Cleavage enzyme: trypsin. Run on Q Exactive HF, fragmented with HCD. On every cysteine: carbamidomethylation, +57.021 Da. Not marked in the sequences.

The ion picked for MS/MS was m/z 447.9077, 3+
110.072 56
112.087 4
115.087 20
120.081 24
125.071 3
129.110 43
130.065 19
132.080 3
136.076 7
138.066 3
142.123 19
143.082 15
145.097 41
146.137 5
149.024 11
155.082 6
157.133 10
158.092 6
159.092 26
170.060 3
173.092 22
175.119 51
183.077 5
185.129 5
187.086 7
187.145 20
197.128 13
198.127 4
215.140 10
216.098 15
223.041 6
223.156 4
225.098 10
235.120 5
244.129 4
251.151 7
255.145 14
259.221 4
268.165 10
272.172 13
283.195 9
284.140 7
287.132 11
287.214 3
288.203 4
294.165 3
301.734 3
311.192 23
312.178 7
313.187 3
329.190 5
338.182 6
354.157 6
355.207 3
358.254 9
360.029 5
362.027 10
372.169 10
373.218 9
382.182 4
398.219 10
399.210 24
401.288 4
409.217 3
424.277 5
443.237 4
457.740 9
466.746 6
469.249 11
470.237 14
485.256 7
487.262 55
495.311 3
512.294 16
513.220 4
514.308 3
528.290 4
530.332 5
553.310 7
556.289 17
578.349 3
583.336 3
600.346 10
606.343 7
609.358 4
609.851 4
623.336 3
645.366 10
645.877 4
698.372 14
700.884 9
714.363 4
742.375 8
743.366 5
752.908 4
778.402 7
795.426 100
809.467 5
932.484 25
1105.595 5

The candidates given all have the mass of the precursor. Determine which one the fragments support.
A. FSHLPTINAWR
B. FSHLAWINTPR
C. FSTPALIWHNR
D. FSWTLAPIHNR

Answer: B (FSHLAWINTPR). Matches among the b and y ions: 3 for A, 9 for B, 1 for C and 1 for D.

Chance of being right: 99%
Ions assigned: 110.072: H immonium, 487.262: y4+, 175.119: y1+, 159.092: W immonium, 120.081: F immonium, 556.289: b5+, 255.145: y2-NH3+, 470.237: y4-NH3+, 272.172: y2+, 469.249: y4-H2O+, 372.169: b3+, 600.346: y5+, 373.218: y3+, 742.375: b6+, 485.256: b4+, 338.182: internal SHL, 158.092: y1-NH3+, 354.157: b3-H2O+, 528.290: a5+, 112.087: R-NH3 immonium, 409.217: internal SHLA, 355.207: y3-H2O+